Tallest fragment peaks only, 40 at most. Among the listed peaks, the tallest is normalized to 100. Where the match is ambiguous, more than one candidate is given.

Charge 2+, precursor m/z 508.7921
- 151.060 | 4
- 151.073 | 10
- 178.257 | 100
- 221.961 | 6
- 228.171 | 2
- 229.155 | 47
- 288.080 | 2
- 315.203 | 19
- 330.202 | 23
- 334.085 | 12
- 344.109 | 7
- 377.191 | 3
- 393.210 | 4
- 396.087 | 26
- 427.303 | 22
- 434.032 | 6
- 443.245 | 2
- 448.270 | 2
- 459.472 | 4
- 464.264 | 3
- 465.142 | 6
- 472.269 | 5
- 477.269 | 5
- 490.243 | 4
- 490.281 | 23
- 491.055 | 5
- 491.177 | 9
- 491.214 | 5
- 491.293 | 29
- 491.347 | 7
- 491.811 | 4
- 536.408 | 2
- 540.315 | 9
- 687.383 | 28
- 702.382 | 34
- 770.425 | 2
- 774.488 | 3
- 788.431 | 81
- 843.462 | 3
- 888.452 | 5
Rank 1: KVSPGAFTPL
Chance of being right: 99%
Mods: none
Theoretical neutral mass: 1015.5702 Da
Mass error: -0.6 ppm
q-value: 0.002
Protein: Decorin (DCN, P07585)
Peak annotations:
b2	228.171
y2	229.155
b3	315.203
y3	330.202
b9²⁺	443.245
y4	477.269
b6	540.315
b7	687.383
y7	702.382
b8-H2O	770.425
b8	788.431

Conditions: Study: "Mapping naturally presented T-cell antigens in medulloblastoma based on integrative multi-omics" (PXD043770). The analysed material came from Homo sapiens. Conditions of this sample: material: brain tumor tissue; clinical group: medulloblastoma; extract: HLA class I immunoprecipitation (W6/32). Take into account that no protease digestion was applied to these peptides. Acquisition: CID on Orbitrap Fusion Lumos.